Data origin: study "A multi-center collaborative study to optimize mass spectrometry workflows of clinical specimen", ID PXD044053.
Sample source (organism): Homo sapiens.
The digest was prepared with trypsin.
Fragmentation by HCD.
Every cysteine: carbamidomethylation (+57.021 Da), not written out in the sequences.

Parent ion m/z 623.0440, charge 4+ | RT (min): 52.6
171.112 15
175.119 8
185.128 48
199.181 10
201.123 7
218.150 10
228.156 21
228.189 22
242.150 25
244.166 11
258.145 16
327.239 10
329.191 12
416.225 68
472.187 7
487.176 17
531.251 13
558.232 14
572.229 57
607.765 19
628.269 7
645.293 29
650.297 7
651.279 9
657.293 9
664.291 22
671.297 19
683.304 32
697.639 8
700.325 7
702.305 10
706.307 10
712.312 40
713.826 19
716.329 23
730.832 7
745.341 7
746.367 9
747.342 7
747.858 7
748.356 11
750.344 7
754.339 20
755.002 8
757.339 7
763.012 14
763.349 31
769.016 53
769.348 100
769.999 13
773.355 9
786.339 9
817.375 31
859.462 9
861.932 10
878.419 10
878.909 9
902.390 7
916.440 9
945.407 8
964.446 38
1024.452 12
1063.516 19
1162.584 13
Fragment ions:
* 175.119 = y1+ +R
* 329.191 = y3+ +GP
* 416.225 = y4+ +S
* 531.251 = y5+ +D
* 645.293 = y6+ +N
* 716.329 = y7+ +A
* 817.375 = y8+ +T
* 964.446 = y9+ +F
* 1063.516 = y10+ +V
* 1162.584 = y11+ +V
* 902.390 = y16++
* 1024.452 = y18++ +PF
* 683.304 = y18+++
* 712.312 = y19+++ +S
* 769.016 = y21+++ +GI
* 185.128 = b2+ +AL
* 242.150 = b3+ +G
* 664.291 = b12++
* 713.826 = b13++ +V
* 628.269 = y6-NH3+
* 878.419 = b16-H2O++
* 171.112 = internal LG
* 201.123 = internal IS
* 258.145 = internal GIS
* 769.348 = y21+++ isotope
What it could be: {"ALGISPFHEHAEVVFTANDSGPR + a calcium ion in place of two protons (+37.947 Da) (site open)": "90%"}
Protein's organism: Homo sapiens; Observed mass: 2488.147 Da